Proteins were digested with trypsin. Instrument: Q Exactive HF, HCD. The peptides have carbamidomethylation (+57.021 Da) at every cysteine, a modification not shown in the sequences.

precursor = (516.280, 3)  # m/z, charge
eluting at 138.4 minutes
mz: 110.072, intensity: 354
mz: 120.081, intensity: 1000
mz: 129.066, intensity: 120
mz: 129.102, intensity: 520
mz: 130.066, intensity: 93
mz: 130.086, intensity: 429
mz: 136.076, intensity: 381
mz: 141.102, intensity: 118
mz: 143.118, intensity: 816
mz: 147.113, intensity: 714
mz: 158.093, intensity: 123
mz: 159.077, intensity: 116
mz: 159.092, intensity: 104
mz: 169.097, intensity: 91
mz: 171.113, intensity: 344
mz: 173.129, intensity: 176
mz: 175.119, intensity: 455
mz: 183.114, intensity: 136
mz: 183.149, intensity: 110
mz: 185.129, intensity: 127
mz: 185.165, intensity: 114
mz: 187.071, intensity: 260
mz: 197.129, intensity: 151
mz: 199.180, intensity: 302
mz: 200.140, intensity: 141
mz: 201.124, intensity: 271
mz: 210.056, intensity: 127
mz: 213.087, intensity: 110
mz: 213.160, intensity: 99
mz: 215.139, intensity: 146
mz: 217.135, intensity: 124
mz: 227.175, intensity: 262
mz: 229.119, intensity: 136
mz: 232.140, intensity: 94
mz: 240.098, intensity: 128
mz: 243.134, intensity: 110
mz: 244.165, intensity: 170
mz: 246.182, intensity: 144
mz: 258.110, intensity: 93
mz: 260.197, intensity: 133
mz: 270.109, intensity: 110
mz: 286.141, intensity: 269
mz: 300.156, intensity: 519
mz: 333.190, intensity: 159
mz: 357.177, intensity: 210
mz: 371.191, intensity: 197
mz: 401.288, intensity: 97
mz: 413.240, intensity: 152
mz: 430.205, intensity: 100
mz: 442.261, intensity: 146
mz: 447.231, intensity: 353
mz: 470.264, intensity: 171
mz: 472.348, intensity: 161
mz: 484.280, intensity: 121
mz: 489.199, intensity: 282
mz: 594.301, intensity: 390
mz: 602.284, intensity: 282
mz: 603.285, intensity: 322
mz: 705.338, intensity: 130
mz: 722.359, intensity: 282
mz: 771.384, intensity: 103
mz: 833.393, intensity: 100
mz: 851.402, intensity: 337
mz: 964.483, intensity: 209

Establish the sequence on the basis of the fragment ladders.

Given a precursor m/z of 516.280 and a charge of 3+, the neutral mass equals 1545.818 Da.

y series read C-terminus first; origin at water plus a proton (19.018):
y1 175.119: +156.101 = R
y2 232.140: +57.021 = G
y3 333.190: +101.050 = T
y4 447.231: +114.041 = N
y5 594.301: +147.070 = F
y6 722.359: +128.058 = Q
y7 851.402: +129.043 = E
y8 964.483: +113.081 = L/I
Subtract the last y ion from the whole peptide (MH+): 582.34 = an open gap

b series (read from the N-terminus; start 1.007, a proton):
b2 171.113: +170.106 = a gap, perhaps A + V, or G + L/I
b3 286.141: +115.028 = D
b4 357.177: +71.036 = A
b5 470.264: +113.087 = L/I

Between the cleavages of b 470.264 and y 964.483, by the precursor mass: 113.09 = L/I

What the steps support is <170.106>DALLLEQFNTGR; they leave the rest open. Any L could be I.

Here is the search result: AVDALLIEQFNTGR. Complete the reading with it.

170.106 = AV (calculated 170.106)
Total: 1545.815 Da calculated, 1545.818 Da from the precursor.

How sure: confident, 99%
Assigned peaks: y(1) 175.119, y(2) 232.140, y(3) 333.190, y(4) 447.231, y(5) 594.301, y(6) 722.359, y(7) 851.402, y(8) 964.483, b(2) 171.113, b(3) 286.141, b(4) 357.177, b(5) 470.264, y(1)-NH3 158.093, y(4)-NH3 430.205, y(6)-NH3 705.338, y(7)-H2O 833.393, a(2) 143.118, int DAL 300.156, int IEQ 371.191, int DALL 413.240, int LIEQ 484.280, imm. F 120.081